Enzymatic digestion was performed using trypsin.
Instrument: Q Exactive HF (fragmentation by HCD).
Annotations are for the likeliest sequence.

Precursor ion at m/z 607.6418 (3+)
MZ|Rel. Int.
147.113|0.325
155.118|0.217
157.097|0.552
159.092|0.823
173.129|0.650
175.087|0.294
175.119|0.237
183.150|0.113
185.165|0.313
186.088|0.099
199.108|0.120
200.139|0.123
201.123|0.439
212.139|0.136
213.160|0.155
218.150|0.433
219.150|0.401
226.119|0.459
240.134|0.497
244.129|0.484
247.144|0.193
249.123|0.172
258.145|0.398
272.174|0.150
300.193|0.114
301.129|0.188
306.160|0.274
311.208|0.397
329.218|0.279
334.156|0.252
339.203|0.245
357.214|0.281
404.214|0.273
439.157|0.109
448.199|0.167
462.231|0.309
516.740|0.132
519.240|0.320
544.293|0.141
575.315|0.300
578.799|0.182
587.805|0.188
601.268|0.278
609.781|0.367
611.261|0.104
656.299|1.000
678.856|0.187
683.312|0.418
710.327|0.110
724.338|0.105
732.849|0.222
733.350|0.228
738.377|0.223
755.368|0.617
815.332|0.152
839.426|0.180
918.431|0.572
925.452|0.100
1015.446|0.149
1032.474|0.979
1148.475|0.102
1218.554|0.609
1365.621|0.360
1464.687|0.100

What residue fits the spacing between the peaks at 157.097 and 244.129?
Taking the difference yields 87.032, in agreement with serine (S), residue mass 87.032.

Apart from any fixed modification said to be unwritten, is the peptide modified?
No, none to report.

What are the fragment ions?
[(147.113, "y(1)"), (218.150, "y(2)"), (404.214, "y(4)"), (519.240, "y(5)"), (656.299, "y(6)"), (755.368, "y(7)"), (918.431, "y(8)"), (1032.474, "y(9)"), (516.740, "y(9)^2"), (1218.554, "y(10)"), (609.781, "y(10)^2"), (1365.621, "y(11)"), (683.312, "y(11)^2"), (1464.687, "y(12)"), (732.849, "y(12)^2"), (157.097, "b(2)"), (244.129, "b(3)"), (357.214, "b(4)"), (200.139, "y(2)-H2O"), (201.123, "y(2)-NH3"), (1015.446, "y(9)-NH3"), (601.268, "y(10)-NH3^2"), (724.338, "y(12)-NH3^2"), (226.119, "b(3)-H2O"), (339.203, "b(4)-H2O"), (329.218, "a(4)"), (185.165, "internal IV-CO"), (213.160, "internal IV"), (219.150, "internal VF-CO"), (240.134, "internal GSI-H2O"), (247.144, "internal VF"), (258.145, "internal GSI"), (300.193, "internal SIV"), (301.129, "internal WN"), (306.160, "internal FW-CO"), (334.156, "internal FW"), (439.157, "internal HDGE"), (448.199, "internal FWN"), (611.261, "internal FWNY"), (159.092, "immonium W"), (733.350, "y(12)^2 iso1")]

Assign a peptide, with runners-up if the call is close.
VGSIVFWNYVHDGEAK
Chance of being right: 99%

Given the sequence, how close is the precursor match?
Computed m/z 607.6371, giving +7.8 ppm error.

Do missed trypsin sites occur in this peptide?
Missed sites: 0.

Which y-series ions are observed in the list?
y1, y2, y4, y5, y6, y7, y8, y9, y10, y11 and y12.

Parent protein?
MLP-like protein 28 (MLP28, Q9SSK9), residues 71 to 86 (not unique: other genes encoding it, 6).